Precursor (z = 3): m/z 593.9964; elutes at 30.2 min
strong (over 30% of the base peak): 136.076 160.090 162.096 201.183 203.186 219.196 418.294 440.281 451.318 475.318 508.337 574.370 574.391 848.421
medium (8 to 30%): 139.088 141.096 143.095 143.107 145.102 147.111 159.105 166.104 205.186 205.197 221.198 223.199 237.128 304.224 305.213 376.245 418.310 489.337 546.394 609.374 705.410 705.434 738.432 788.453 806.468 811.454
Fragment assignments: 451.318 is y1 +K[+304.2054], 508.337 is y2 +G, 811.454 is y5 +SDT, 418.294 is b1 +[+304.2054]-L, 475.318 is b2 +G, 574.391 is b3 +V, 705.434 is b4 +M, 806.468 is b5 +T, 788.453 is b5-H2O, 546.394 is a3, 136.076 is immonium Y, 305.213 is whole tag
Best candidate: [+304.2054]-LGVMTYSDTGK[+304.2054] (prob. 0.99)
Calculated mass: 1778.9698 Da
Error: -1.4 ppm
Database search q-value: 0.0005
Taxon: Mus musculus
Residues whose order the peaks leave open: S7-T9

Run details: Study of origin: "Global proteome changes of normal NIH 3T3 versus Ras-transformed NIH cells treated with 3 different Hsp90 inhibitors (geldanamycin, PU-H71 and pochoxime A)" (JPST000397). Sample source (organism): Mus musculus. Digest: trypsin. Measured on TripleTOF 5600.